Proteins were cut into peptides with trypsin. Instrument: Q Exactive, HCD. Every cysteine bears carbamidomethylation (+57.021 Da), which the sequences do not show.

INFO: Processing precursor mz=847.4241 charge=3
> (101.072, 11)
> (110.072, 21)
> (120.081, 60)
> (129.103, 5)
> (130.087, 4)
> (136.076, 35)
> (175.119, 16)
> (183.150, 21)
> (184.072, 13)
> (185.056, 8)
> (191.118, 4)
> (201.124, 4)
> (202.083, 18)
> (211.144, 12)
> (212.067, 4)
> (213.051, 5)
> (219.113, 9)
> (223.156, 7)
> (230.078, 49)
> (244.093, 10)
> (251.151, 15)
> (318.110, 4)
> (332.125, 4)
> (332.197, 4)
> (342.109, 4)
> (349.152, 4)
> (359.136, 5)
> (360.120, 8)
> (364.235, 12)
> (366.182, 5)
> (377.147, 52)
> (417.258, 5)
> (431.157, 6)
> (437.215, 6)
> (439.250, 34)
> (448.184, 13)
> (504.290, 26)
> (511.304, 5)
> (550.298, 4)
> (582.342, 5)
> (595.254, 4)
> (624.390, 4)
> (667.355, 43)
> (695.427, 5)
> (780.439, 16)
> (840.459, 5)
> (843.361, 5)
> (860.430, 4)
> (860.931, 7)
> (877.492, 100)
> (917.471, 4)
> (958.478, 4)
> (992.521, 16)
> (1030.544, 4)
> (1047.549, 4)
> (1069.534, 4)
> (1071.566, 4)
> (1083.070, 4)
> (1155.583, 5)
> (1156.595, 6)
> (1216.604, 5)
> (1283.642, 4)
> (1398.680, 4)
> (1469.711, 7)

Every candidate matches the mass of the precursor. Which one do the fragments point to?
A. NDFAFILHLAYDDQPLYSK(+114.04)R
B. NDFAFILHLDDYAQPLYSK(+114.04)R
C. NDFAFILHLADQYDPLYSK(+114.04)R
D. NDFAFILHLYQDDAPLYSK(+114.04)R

Option C.

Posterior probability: 99%
Interpreted peaks: 101.072: immonium Q; 110.072: immonium H; 120.081: immonium F; 136.076: immonium Y; 175.119: y1; 183.150: int(PL-CO); 191.118: int(FA-CO); 202.083: a2; 211.144: int(PL); 212.067: b2-H2O; 213.051: b2-NH3; 219.113: int(FA); 223.156: int(LH-CO); 230.078: b2; 244.093: int(DQ); 251.151: int(LH); 332.197: int(AFI); 349.152: a3; 359.136: b3-H2O; 360.120: b3-NH3; 364.235: int(ILH); 366.182: int(FAF); 377.147: b3; 417.258: y2; 431.157: b4-NH3; 437.215: int(HLAD); 439.250: y6²⁺; 448.184: b4; 504.290: y3; 511.304: int(FILH); 595.254: b5; 667.355: y4; 780.439: y5; 860.430: y13²⁺; 860.931: y13²⁺ M+1; 877.492: y6; 958.478: b8; 992.521: y7; 1071.566: b9; 1155.583: y8; 1156.595: y8 M+1; 1283.642: y9; 1398.680: y10; 1469.711: y11